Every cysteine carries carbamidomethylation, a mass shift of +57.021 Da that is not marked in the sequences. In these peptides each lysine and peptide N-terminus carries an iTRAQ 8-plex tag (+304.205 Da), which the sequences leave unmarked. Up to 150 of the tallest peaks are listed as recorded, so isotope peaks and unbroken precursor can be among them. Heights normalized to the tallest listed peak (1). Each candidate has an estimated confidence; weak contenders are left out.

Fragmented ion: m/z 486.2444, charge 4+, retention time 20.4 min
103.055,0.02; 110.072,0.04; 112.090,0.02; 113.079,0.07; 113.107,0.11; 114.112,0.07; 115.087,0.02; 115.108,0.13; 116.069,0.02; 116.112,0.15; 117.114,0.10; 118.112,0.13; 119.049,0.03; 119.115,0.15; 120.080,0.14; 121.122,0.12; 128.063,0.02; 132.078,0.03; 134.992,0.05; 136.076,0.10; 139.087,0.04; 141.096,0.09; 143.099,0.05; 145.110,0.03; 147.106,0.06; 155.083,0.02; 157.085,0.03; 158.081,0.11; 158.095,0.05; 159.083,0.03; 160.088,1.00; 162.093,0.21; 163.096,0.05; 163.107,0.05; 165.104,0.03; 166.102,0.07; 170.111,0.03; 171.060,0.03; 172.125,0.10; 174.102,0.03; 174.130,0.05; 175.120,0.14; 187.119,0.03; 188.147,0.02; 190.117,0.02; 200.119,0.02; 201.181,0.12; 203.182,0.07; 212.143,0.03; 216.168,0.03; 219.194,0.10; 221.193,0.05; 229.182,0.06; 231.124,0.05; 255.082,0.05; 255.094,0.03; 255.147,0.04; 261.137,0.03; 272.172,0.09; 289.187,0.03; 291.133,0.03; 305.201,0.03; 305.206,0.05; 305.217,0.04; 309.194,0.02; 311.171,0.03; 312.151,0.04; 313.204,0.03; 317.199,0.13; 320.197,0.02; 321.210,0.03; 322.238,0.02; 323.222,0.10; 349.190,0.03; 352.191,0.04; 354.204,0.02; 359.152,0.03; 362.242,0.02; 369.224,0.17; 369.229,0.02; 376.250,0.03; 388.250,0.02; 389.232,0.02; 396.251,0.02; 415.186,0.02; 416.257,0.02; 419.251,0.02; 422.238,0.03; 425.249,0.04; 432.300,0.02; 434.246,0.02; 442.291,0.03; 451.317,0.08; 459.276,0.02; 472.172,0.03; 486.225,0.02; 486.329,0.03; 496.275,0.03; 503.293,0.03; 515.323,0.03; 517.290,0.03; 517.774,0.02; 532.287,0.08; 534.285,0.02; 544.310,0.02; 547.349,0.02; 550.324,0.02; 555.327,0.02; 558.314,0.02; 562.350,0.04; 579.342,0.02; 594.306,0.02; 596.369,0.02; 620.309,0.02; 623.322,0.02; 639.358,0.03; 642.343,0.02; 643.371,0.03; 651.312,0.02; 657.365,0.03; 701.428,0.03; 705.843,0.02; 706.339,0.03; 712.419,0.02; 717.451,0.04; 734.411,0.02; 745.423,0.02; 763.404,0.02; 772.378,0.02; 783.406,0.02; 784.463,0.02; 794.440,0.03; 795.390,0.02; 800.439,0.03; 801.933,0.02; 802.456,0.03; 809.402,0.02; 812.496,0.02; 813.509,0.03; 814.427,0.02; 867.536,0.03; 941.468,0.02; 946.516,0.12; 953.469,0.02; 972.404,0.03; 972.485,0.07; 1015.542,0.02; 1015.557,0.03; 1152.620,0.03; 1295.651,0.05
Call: ARPTTDSFDDYPPR
Confidence: 0.99
Formula: C78[13C]7H128N23[15N]O28 | Theoretical neutral mass: 1940.9535 Da | Precursor mass error: -2.6 ppm | Share of listed intensity explained: 26% | Backbone bonds with an ion: 9 of 13 | Order taken from the database: R2-T5, F8-D9
Fragment annotation:
* 113.107 = reporter ion
* 114.112 = reporter ion
* 115.108 = reporter ion
* 116.112 = reporter ion
* 117.114 = reporter ion
* 118.112 = reporter ion
* 119.115 = reporter ion
* 121.122 = reporter ion
* 136.076 = immonium Y
* 158.095 = y_1-NH3
* 175.120 = y_1
* 255.147 = y_2-NH3
* 272.172 = y_2
* 369.224 = y_3
* 376.250 = b_1
* 416.257 = b_5++
* 515.323 = b_2-NH3
* 517.290 = b_7++
* 532.287 = y_4
* 705.843 = b_10++
* 946.516 = b_6
* 1015.557 = b_7-H2O
* 1295.651 = b_9

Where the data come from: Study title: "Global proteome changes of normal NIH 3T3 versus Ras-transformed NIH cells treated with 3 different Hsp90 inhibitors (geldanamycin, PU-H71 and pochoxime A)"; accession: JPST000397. Species sampled: Mus musculus. The sample: material: cultured fibroblast cells; time: 24 h treatment; medium: DMEM with 10% fetal bovine serum; mixed in run: normal NIH-3T3 and Ras-transformed NIH-3T3 cells treated with vehicle (DMSO), geldanamycin, PU-H71 or pochoxime A. enzyme=trypsin. What were the spectra measured on? TripleTOF 5600.